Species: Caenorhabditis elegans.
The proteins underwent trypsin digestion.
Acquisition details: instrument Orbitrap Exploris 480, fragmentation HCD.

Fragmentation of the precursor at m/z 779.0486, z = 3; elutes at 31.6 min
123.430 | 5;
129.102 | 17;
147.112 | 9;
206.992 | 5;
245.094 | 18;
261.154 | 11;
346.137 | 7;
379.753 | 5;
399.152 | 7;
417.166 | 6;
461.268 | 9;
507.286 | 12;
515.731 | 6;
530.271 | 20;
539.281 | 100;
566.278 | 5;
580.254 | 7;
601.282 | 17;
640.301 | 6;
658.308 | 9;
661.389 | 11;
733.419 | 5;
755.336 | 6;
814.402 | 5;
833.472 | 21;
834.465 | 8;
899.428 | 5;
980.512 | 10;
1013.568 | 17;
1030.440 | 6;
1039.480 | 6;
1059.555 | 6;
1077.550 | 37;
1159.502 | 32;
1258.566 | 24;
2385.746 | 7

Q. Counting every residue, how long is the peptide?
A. 21 residues long.

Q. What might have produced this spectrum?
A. {"ADTELQKEDEVPM[Oxidation]TATVSLNK": 0.99}

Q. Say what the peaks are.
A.
147.112: y1
261.154: y2
461.268: y4
661.389: y6
833.472: y8
980.512: y9
1077.550: y10
539.281: y10^2
417.166: b4
658.308: b6
515.731: b9^2
1159.502: b10
580.254: b10^2
1258.566: b11
129.102: y1-18
1059.555: y10-18
507.286: y10-64^2
530.271: y10-18^2
399.152: b4-18
640.301: b6-18
245.094: int. PM[Oxidation]

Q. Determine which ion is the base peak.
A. The m/z 539.281 peak is y10^2, meaning the last 10 residues (PMTATVSLNK), charge 2+.

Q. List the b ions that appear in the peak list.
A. b4, b6, b9, b10 and b11.